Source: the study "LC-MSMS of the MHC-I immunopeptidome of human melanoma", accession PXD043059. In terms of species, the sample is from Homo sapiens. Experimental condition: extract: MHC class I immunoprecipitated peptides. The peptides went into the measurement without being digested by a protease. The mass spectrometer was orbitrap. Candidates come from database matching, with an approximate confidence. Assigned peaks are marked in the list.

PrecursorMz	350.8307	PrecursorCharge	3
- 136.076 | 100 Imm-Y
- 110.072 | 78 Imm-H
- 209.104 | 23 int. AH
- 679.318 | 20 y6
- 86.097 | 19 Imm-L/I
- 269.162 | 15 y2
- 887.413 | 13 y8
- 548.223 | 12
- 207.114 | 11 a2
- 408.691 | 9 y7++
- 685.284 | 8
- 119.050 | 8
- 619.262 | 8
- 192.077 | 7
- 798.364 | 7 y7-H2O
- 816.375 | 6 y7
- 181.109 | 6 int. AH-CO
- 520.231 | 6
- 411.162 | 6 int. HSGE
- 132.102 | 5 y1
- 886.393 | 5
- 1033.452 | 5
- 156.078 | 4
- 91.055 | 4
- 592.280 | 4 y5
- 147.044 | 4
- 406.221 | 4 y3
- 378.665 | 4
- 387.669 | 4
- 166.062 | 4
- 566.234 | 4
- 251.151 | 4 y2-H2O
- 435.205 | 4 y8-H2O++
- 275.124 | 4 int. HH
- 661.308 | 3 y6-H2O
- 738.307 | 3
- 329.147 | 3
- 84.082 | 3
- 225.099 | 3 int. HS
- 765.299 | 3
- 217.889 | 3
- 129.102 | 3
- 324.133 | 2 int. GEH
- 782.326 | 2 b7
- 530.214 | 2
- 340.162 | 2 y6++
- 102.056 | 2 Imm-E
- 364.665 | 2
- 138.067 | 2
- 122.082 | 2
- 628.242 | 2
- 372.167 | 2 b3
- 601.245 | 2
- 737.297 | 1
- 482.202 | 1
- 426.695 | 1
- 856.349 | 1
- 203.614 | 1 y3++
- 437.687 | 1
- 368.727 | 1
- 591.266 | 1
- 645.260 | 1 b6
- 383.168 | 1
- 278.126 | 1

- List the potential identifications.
  YAHSGEHHL
How sure: secure, 99%
Not ruled out: n/a

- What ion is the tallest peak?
  Peak m/z 136.076 -> Imm-Y: the immonium ion of tyrosine.